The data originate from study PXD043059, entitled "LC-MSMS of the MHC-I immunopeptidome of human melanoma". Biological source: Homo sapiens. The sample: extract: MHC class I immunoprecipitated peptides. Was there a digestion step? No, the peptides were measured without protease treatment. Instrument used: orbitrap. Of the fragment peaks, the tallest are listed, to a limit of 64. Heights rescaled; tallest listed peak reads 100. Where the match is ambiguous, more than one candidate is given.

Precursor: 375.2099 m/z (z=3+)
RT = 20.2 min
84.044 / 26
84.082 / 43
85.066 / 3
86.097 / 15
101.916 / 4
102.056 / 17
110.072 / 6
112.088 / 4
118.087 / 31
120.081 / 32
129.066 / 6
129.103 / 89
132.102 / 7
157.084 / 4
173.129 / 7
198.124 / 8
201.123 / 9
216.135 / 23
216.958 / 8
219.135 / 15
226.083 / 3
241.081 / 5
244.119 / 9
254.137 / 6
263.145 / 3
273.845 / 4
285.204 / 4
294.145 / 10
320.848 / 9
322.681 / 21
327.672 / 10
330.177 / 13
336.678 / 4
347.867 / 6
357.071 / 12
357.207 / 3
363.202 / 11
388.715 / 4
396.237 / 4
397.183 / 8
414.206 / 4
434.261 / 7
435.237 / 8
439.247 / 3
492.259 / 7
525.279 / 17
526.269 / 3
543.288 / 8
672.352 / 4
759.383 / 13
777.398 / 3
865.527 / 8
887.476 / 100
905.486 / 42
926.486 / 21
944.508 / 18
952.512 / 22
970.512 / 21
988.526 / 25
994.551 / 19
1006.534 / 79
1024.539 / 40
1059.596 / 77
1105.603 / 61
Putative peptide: EERKFSKTV (secure)
Modified residues: none
Precursor error: +4.0 ppm
Intensity explained: 49%
Bonds covered: 6 of 8
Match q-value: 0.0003
From protein: N-alpha-acetyltransferase 25, NatB auxiliary subunit (NAA25, Q14CX7)
Protein positions: 933-941
Organism: Homo sapiens
Residues whose order the peaks leave open: R3-K4
Fragment matches: 84.044 -> E-H2O immonium; 84.082 -> K-NH3 immonium; 102.056 -> a1; 112.088 -> R-NH3 immonium; 118.087 -> y1; 120.081 -> F immonium; 198.124 -> int. SK-H2O; 201.123 -> y2-H2O; 216.135 -> int. SK; 219.135 -> y2; 241.081 -> b2-H2O; 263.145 -> b4-H2O^2; 285.204 -> int. RK; 336.678 -> b5-H2O^2; 363.202 -> int. KFS; 397.183 -> b3-H2O; 434.261 -> y4; 525.279 -> b4-H2O; 526.269 -> b4-NH3; 543.288 -> b4; 672.352 -> b5-H2O; 759.383 -> b6-H2O; 777.398 -> b6; 865.527 -> y7; 887.476 -> b7-H2O; 905.486 -> b7; 988.526 -> b8-H2O; 1006.534 -> b8